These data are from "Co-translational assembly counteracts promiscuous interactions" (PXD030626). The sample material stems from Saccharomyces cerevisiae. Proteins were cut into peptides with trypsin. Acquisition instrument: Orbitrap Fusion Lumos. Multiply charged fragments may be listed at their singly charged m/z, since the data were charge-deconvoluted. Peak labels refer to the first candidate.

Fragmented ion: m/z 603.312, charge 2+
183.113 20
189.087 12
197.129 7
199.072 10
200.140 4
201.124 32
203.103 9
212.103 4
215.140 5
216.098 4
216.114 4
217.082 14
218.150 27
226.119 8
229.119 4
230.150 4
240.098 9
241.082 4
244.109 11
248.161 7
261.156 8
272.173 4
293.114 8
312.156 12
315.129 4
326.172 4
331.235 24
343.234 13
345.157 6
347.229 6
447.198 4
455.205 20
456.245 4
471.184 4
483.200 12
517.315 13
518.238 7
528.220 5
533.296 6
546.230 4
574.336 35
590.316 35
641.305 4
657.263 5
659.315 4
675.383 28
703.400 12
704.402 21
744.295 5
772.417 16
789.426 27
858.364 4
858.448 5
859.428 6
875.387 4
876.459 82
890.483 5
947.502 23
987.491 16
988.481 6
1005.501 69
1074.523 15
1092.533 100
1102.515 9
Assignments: y2 +AK 218.150; y3 +L 331.235; y4 +W 517.315; y5 +G 574.336; y6 +T 675.383; y7 +N 789.426; y8 +S 876.459; y9 +E 1005.501; y10 +S 1092.533; b2 +LS 201.124; b8 875.387; b9 +L 988.481; y2-H2O 200.140; y8-H2O 858.448; y8-NH3 859.428; y9-H2O 987.491; y10-H2O 1074.523; b2-H2O 183.113; b3-H2O 312.156; b8-NH3 858.364; internal-SE-CO 189.087; internal-SE-H2O 199.072; internal-NT 216.098; internal-GW-CO 216.114; internal-SE 217.082; internal-GW 244.109; internal-TGW 345.157
Top candidate: LSESNTGWLAK
Assignment confidence: high
Runners-up: none close
Monoisotopic mass: 1204.6088 Da | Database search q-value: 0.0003 | Protein's organism: Saccharomyces cerevisiae | Measured neutral mass: 1204.609 Da